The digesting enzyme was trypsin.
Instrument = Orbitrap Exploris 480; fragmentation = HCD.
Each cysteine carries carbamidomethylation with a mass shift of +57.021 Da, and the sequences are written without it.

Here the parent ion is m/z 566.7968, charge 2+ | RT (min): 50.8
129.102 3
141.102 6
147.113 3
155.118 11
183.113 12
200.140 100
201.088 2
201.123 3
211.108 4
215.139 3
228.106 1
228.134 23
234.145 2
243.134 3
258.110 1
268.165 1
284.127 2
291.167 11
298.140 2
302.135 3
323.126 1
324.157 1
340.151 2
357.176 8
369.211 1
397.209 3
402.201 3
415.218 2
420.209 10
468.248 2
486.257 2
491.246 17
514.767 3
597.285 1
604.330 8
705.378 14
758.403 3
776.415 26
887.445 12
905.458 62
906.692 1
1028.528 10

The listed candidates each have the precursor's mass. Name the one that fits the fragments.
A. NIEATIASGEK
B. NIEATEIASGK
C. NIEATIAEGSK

C, which is NIEATIAEGSK.

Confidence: very strong
Interpreted peaks:
- y_1-H2O, 129.102
- y_1, 147.113
- a_2, 200.140
- EA internal, 201.088
- b_2-NH3, 211.108
- TI internal, 215.139
- b_2, 228.134
- y_2, 234.145
- IE internal, 243.134
- AEG internal, 258.110
- EAT-H2O internal, 284.127
- y_3, 291.167
- EAT internal, 302.135
- b_3-NH3, 340.151
- b_3, 357.176
- y_4-H2O, 402.201
- IEAT internal, 415.218
- y_4, 420.209
- y_5, 491.246
- y_6, 604.330
- y_7, 705.378
- y_8-H2O, 758.403
- y_8, 776.415
- y_9-H2O, 887.445
- y_9, 905.458